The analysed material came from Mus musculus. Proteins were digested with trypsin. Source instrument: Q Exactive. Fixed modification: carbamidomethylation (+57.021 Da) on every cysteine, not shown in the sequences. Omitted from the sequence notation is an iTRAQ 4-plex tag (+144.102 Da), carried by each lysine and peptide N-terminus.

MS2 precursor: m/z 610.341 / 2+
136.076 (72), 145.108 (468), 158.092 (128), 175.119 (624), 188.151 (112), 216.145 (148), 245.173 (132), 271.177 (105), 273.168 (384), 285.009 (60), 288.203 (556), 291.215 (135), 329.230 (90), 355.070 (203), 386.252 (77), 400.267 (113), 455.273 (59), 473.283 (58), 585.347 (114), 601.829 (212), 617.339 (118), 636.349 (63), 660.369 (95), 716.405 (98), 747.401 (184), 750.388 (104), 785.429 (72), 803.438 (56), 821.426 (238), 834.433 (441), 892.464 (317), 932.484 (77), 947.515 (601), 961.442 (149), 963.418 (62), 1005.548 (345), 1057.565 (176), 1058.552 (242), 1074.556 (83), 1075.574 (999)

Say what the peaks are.
175.119 y1 +R; 288.203 y2 +I; 660.369 y6; 747.401 y7 +S; 834.433 y8 +S; 947.515 y9 +L; 273.168 b1 +Q; 386.252 b2 +L; 473.283 b3 +S; 617.339 b5 +SG; 716.405 b6 +V; 803.438 b7 +S; 932.484 b8 +E; 158.092 y1-NH3; 271.177 y2-NH3; 455.273 b3-H2O; 785.429 b7-H2O; 245.173 a1; 601.829 parent-NH3 2+; 145.108 whole tag

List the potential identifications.
QLSSGVSEIR
ID confidence: high
Also possible: none found

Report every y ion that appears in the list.
y1, y2, y6, y7, y8 and y9.